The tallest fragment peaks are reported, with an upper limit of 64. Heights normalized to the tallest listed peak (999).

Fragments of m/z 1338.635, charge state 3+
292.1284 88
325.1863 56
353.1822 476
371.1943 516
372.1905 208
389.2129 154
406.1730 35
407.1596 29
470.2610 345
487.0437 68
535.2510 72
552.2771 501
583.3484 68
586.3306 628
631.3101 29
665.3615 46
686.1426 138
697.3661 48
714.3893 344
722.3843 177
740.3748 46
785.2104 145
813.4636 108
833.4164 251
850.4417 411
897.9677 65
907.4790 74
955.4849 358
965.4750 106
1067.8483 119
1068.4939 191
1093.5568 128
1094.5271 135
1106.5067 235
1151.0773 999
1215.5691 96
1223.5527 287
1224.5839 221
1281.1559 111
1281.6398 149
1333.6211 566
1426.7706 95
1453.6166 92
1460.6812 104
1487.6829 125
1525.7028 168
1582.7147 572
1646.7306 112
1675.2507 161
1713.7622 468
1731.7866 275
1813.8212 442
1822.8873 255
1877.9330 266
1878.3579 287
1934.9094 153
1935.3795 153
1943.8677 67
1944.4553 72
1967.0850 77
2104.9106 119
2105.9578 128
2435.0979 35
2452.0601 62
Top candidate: (+42.01)-AGTVVLDDVELREAQRDYLDFLDDEEDQGIYQNK (secure)
PTMs: acetylation on the N-terminus | Bonds covered: 17 of 33 | Neutral mass: 4012.883 Da
Peak labels:
ion	m/z
internal YQ	292.1284
b4-H2O	353.1822
b4	371.1943
y3-NH3	372.1905
y3	389.2129
internal YQN	406.1730
b5	470.2610
y4-NH3	535.2510
y4	552.2771
b6	583.3484
y5	665.3615
y6	722.3843
y7-NH3	833.4164
y7	850.4417
b16²⁺	897.9677
b17²⁺	955.4849
y8	965.4750
b19²⁺	1093.5568
y9	1094.5271
b20²⁺	1151.0773
y10	1223.5527
b21²⁺	1224.5839
b22²⁺	1281.1559
y12	1453.6166
b25²⁺	1460.6812
b27²⁺	1582.7147
b28²⁺	1646.7306
b29²⁺	1675.2507
y14	1713.7622
b30²⁺	1731.7866
y30-NH3²⁺	1813.8212
y17	2104.9106

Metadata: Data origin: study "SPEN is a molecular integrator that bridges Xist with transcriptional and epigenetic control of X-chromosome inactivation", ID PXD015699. The sample was prepared from Mus musculus. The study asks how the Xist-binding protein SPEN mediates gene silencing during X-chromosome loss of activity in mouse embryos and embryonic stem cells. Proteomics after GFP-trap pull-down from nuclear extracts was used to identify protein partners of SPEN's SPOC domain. Sample details: material: nuclear extract; extract: GFP-trap immunoprecipitate. The digest was prepared with trypsin. Note that the data were acquired on Q Exactive HF-X with HCD fragmentation.